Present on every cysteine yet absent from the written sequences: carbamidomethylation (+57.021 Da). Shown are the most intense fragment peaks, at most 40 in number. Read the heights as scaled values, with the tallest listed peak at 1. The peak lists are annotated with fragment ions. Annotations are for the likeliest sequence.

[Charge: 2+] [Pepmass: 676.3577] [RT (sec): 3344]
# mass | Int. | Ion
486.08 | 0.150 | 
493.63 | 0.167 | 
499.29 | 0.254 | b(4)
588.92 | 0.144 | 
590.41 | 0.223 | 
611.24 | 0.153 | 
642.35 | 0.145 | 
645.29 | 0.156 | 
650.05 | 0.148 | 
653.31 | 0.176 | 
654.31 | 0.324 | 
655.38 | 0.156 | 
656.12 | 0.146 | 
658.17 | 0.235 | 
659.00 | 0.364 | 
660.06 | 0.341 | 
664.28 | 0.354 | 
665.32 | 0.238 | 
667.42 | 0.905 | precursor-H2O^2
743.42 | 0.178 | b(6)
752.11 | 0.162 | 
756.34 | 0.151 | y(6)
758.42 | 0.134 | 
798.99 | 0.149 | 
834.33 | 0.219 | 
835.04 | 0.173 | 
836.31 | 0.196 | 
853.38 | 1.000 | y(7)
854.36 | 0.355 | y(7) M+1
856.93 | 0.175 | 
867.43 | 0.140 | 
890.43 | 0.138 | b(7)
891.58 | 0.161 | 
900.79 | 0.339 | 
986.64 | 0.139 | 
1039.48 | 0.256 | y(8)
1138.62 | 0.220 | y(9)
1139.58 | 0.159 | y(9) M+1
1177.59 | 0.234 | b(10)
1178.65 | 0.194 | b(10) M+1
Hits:
  GRVWPFFTGER [near certain]
Precursor mass error: +13.0 ppm; Backbone bonds with an ion: 7 of 10

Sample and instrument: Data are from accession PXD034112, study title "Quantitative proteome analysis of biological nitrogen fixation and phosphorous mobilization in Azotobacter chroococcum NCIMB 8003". Experimental condition: organism: Azotobacter chroococcum; strain: NCIMB 8003; material: cells. Cleavage enzyme: trypsin. Instrument: Orbitrap Fusion (fragmentation by CID). Expect fragment mass errors of up to 0.5 m/z.